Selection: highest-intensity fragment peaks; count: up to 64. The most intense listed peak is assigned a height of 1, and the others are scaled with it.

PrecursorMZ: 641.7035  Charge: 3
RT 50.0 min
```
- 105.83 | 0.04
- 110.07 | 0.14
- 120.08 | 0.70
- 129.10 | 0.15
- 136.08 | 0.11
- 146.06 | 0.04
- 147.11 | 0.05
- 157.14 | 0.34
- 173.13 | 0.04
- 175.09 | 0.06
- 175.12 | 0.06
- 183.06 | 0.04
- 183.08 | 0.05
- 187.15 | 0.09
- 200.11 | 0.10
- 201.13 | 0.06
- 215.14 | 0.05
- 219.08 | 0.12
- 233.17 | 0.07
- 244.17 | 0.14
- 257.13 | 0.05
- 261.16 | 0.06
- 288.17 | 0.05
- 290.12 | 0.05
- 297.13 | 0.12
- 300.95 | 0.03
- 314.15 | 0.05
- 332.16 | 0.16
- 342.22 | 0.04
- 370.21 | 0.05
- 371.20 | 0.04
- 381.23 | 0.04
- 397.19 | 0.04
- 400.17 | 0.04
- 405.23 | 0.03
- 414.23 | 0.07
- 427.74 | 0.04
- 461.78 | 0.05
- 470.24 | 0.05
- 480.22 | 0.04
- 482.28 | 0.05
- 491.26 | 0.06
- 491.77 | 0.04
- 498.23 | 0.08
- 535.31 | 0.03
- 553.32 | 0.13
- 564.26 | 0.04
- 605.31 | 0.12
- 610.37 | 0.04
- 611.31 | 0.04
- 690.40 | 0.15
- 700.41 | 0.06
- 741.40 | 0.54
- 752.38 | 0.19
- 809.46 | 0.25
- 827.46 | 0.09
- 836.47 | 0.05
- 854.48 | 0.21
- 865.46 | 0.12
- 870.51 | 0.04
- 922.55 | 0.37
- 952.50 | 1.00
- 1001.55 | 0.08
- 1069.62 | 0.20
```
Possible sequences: {"AQGIKPVDIFLTSATHPK": "almost certain, 99%"}
PTMs: none; Share of listed intensity explained: 52%; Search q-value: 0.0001; Measured neutral mass: 1922.089 Da; Order not fixed by the main ion series: A1-Q2, K5-D8, T12-S13
Peaks accounted for:
120.08  imm. F
741.40  y7
922.55  b9
809.46  b8
854.48  y8
1069.62  b10
129.10  y1-H2O
110.07  imm. H
244.17  y2
553.32  y5
200.11  b2
187.15  LT-CO internal
1001.55  y9
233.17  IF-CO internal
261.16  IF internal
147.11  y1
370.21  b4
257.13  b3
461.78  b9++
215.14  LT internal
183.08  b2-NH3
836.47  y8-H2O
482.28  y4
381.23  y3
371.20  y7++
397.19  SATH internal
342.22  a4
427.74  y8++
405.23  b8++
535.31  b10++

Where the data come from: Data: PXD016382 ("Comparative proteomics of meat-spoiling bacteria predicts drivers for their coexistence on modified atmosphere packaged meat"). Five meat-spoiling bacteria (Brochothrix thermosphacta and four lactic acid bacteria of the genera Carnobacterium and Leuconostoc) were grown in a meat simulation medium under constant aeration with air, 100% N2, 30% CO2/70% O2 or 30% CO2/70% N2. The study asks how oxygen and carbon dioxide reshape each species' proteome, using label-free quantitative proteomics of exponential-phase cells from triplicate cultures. Experimental condition: material: bacterial cells; medium: meat simulation medium; time: exponential growth phase. The sample was digested using trypsin. Fragmentation: HCD; instrument: Q Exactive HF-X.